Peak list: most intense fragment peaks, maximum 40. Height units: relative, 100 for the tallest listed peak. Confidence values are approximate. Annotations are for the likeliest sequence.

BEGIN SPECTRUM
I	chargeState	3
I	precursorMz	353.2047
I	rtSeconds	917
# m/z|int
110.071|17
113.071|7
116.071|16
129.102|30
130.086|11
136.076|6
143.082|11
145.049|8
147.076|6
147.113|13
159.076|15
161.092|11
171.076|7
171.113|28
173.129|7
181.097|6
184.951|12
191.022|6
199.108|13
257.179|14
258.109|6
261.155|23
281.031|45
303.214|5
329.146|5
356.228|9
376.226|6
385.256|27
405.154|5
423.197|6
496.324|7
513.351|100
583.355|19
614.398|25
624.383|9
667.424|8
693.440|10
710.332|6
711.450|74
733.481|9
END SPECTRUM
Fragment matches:
y1	147.11
y2	303.21
y4	513.35
y4++	257.18
y5	614.40
y6	711.45
y6++	356.23
b2	159.08
y1-H2O	129.10
y1-NH3	130.09
y4-NH3	496.32
y6-H2O	693.44
b4-H2O	329.15
internal-TP-CO	171.11
internal-TP-H2O	181.10
internal-TP	199.11
Sequence: ASSTPTPIRK
Est. probability: 0.99
PTMs: none
Theoretical neutral mass: 1056.5928 Da
Error: -0.5 ppm
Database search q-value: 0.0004
From protein: Arf-GAP with GTPase, ANK repeat and PH domain-containing protein 3 (AGAP3, Q96P47)
Protein positions: 321-330
Organism: Homo sapiens
Precursor neutral mass: 1056.592 Da
Order taken from the database: A1-S2, S3-T4, P7-I8

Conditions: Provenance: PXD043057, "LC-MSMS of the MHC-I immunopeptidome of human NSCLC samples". The sample was taken from Homo sapiens. The sample: material: lung tumor tissue; clinical group: non-small cell lung carcinoma; extract: MHC class I immunoprecipitation (W6/32), eluted peptides. Data were acquired on peptides that had not been treated with a protease. Source instrument: orbitrap.